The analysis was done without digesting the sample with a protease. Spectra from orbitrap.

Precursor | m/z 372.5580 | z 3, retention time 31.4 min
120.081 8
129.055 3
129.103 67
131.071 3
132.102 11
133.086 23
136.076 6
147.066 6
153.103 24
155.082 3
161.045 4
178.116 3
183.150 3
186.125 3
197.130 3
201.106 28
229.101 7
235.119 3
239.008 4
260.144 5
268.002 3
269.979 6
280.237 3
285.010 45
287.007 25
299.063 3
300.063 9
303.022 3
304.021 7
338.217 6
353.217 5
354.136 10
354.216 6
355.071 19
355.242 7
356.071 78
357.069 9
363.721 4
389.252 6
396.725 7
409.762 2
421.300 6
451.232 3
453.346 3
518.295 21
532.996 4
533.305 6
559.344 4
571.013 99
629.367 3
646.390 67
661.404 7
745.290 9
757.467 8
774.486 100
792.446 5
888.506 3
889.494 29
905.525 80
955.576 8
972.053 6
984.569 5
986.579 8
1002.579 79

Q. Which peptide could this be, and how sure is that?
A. LPMKKERTL
Est. probability: 99%

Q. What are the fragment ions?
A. 132.102 = y1+, 389.252 = y3+, 518.295 = y4+, 646.390 = y5+, 774.486 = y6+, 905.525 = y7+, 1002.579 = y8+, 984.569 = b8+, 186.125 = y3-H2O++, 629.367 = y5-NH3+, 888.506 = y7-NH3+, 183.150 = a2+

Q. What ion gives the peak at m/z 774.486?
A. That peak, m/z 774.486, is y6+: the last 6 residues (KKERTL), charge 1+.

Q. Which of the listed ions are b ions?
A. b8.

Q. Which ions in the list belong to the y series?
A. y1, y3, y4, y5, y6, y7 and y8.